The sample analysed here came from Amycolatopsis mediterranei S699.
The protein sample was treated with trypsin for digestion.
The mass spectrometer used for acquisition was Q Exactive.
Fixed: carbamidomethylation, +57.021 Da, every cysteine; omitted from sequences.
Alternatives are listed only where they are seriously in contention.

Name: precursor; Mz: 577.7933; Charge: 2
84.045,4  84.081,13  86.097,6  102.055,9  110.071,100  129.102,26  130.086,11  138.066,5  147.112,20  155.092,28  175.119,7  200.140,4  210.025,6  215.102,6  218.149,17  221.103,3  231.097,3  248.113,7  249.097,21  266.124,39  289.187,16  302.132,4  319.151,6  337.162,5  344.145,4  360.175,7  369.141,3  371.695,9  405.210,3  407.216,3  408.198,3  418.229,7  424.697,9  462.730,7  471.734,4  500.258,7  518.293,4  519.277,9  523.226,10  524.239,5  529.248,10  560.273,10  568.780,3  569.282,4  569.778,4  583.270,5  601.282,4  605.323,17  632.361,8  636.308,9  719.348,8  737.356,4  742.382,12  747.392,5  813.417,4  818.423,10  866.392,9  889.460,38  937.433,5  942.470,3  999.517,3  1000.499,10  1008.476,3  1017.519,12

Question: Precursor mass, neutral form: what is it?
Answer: 1153.572 Da [(m/z − 1.00728) × 2].

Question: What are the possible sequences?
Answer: HQAADITEAAK (confidence 99%)

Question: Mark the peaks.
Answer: 147.112 y1 | 218.149 y2 | 289.187 y3 | 418.229 y4 | 519.277 y5 | 632.361 y6 | 747.392 y7 | 818.423 y8 | 889.460 y9 | 1017.519 y10 | 266.124 b2 | 337.162 b3 | 408.198 b4 | 523.226 b5 | 636.308 b6 | 737.356 b7 | 866.392 b8 | 937.433 b9 | 1008.476 b10 | 129.102 y1-H2O | 130.086 y1-NH3 | 200.140 y2-H2O | 999.517 y10-H2O | 1000.499 y10-NH3 | 500.258 y10-H2O++ | 248.113 b2-H2O | 249.097 b2-NH3 | 319.151 b3-H2O | 719.348 b7-H2O | 360.175 b7-H2O++ | 424.697 b8-H2O++ | 569.282 p-NH3++ | 231.097 internal TE | 302.132 internal TEA | 84.045 imm. E-H2O | 84.081 imm. K-NH3 | 86.097 imm. L/I | 102.055 imm. E | 110.071 imm. H
Likely interfering peptide: VDEAHSITER, charge 2, m/z 578.78; its peaks: 175.119 y1 | 215.102 b2 | 344.145 b3 | 405.210 y3 | 518.293 y4 | 605.323 y5 | 742.382 y6 | 813.417 y7